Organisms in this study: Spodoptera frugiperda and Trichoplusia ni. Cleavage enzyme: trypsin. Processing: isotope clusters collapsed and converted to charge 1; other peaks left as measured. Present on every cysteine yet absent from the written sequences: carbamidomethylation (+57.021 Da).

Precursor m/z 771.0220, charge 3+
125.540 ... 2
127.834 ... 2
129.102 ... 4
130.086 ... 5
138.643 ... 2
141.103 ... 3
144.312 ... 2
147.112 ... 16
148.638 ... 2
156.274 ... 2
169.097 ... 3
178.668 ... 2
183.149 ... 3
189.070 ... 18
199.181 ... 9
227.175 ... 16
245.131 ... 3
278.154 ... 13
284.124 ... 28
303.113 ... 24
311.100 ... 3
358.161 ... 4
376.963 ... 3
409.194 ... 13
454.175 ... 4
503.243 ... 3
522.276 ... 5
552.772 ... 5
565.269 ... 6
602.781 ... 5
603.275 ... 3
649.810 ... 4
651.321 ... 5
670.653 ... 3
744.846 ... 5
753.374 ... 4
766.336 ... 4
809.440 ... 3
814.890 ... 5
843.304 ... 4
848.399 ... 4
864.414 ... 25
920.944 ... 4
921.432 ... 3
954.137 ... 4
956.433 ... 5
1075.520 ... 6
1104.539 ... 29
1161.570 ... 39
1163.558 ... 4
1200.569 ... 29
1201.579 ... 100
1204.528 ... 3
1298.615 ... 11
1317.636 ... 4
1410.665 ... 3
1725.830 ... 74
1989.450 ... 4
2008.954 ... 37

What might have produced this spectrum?
MGNPADPTTQHGPQIDELMMK
Match probability: 99%
Competing matches: none

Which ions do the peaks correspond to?
- 129.102: y1-18
- 130.086: y1-17
- 141.103: int(PA-28)
- 147.112: y1
- 169.097: int(PA)
- 189.070: b2
- 245.131: int(LM)
- 278.154: y2
- 284.124: int(PAD)
- 303.113: b3
- 358.161: int(IDE)
- 409.194: y3
- 454.175: b5-17
- 522.276: y4
- 552.772: y9^2+
- 565.269: int(PTTQH)
- 649.810: y11^2+
- 651.321: y5
- 766.336: y6
- 814.890: y14^2+
- 920.944: y16^2+
- 956.433: y17^2+
- 1104.539: y9
- 1161.570: y10
- 1298.615: y11
- 1725.830: y15
- 2008.954: y18

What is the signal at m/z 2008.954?
Peak at m/z 2008.954, assigned y18: the last 18 residues (PADPTTQHGPQIDELMMK), charge 1+.